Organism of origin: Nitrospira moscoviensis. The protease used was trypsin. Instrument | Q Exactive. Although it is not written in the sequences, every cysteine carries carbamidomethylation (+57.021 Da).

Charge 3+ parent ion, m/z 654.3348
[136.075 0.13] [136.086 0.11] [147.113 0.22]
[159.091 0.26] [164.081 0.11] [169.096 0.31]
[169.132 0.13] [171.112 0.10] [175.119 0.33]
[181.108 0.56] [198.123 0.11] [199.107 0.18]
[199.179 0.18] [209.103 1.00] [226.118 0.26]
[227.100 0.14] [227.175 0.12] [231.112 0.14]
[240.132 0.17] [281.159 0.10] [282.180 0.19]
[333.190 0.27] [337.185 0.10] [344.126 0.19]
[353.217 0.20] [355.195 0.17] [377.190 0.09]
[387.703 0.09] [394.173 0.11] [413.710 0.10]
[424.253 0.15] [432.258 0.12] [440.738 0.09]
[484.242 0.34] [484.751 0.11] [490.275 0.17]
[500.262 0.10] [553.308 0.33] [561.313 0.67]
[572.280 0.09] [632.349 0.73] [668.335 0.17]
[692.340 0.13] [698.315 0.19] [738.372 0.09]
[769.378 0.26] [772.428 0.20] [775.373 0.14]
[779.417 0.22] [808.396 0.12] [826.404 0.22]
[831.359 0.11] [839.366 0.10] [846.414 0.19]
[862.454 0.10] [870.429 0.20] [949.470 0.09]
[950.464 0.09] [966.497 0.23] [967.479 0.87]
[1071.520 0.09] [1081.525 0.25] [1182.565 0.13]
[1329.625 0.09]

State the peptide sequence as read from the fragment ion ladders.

The precursor at m/z 654.3348 with charge 3+ has a neutral mass of 1959.983 Da.

y-ion series, C-terminus onward, starting at 19.018 (water plus a proton):
y1 175.119: +156.101 = R
y(n) 553.308: +378.189 = residues left unassigned
y(n) 668.335: +115.027 = possibly D
y(n) 769.378: +101.043 = T
y(n) 870.429: +101.051 = T
y(n) 967.479: +97.050 = P
y(n) 1081.525: +114.046 = N
y(n) 1182.565: +101.040 = T
y(n) 1329.625: +147.060 = F
Delta mass, final y ion to intact peptide (MH+): 631.36 = residues left unassigned

From the N-terminus, the b series, with one proton (1.007) as its origin:
b2 209.103: +208.096 = tentatively A + H, order unknown
b4 377.190: +168.087 = tentatively A + P, order unknown
b5 490.275: +113.085 = L/I
b6 561.313: +71.038 = A
b7 632.349: +71.036 = A
b8 779.417: +147.068 = F

That gives {208.096}{168.087}LAAFTNPTT{115.027}{378.189}R; these steps do not settle the rest. Mass does not tell L from I, so L stands for either.

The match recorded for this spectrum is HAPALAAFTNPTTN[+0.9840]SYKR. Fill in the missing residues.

HA weighs 208.096, for the gap of 208.096.
PA weighs 168.090, for the gap of 168.087.
N[+0.9840] weighs 115.027, for the gap of 115.027.
SYK weighs 378.190, for the gap of 378.189.
The whole peptide comes to 1959.980 Da, against 1959.983 measured.

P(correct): 90%
What each peak is:
m/z 175.119: y1
m/z 553.308: y4
m/z 668.335: y5
m/z 769.378: y6
m/z 870.429: y7
m/z 967.479: y8
m/z 484.242: y8++
m/z 1081.525: y9
m/z 1182.565: y10
m/z 1329.625: y11
m/z 209.103: b2
m/z 377.190: b4
m/z 490.275: b5
m/z 561.313: b6
m/z 281.159: b6++
m/z 632.349: b7
m/z 779.417: b8
m/z 440.738: b9++
m/z 949.470: y8-H2O
m/z 950.464: y8-NH3
m/z 862.454: b9-H2O
m/z 181.108: a2
m/z 169.096: internal AP
m/z 171.112: internal PT-CO
m/z 199.107: internal PT
m/z 240.132: internal APA
m/z 282.180: internal PAL
m/z 353.217: internal APAL
m/z 424.253: internal PALAA
m/z 136.075: immonium Y